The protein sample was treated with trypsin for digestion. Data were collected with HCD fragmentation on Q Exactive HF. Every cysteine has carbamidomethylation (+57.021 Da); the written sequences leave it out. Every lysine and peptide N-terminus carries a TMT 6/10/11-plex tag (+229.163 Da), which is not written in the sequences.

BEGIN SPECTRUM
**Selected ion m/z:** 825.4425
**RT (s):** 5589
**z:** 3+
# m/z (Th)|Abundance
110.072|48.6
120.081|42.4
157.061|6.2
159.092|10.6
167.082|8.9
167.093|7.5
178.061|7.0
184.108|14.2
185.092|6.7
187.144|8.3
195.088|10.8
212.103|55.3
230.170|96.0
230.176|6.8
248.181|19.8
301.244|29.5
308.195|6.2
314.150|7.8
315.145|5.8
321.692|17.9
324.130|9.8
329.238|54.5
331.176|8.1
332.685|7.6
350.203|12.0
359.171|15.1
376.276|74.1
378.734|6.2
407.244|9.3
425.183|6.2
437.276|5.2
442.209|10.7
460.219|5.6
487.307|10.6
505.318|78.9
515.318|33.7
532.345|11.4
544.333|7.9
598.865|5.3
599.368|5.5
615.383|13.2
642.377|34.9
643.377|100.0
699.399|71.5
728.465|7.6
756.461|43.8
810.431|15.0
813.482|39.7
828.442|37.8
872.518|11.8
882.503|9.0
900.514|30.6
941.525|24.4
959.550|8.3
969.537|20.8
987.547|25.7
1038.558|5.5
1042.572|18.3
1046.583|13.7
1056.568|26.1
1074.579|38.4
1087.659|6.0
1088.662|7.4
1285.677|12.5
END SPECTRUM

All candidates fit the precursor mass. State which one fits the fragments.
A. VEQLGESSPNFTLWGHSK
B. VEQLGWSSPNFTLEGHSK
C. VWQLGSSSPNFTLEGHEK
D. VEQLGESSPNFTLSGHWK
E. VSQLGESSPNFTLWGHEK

It's C: VWQLGSSSPNFTLEGHEK.

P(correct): 99%
Matched peaks:
mz,ion
376.276,y1
505.318,y2
642.377,y3
321.692,y3^2+
699.399,y4
350.203,y4^2+
828.442,y5
941.525,y6
1042.572,y7
329.238,b1
515.318,b2
643.377,b3
756.461,b4
813.482,b5
900.514,b6
987.547,b7
1074.579,b8
1285.677,b10
487.307,y2-H2O
810.431,y5-H2O
882.503,b6-H2O
969.537,b7-H2O
1056.568,b8-H2O
301.244,a1
615.383,a3
728.465,a4
872.518,a6
959.550,a7
1046.583,a8
167.082,int(SP-H2O)
167.093,int(GH-CO)
184.108,int(PN-CO)
185.092,int(SP)
195.088,int(GH)
212.103,int(PN)
315.145,int(WQ)
324.130,int(EGH)
359.171,int(PNF)
460.219,int(PNFT)
110.072,immonium H
120.081,immonium F
159.092,immonium W
230.170,whole tag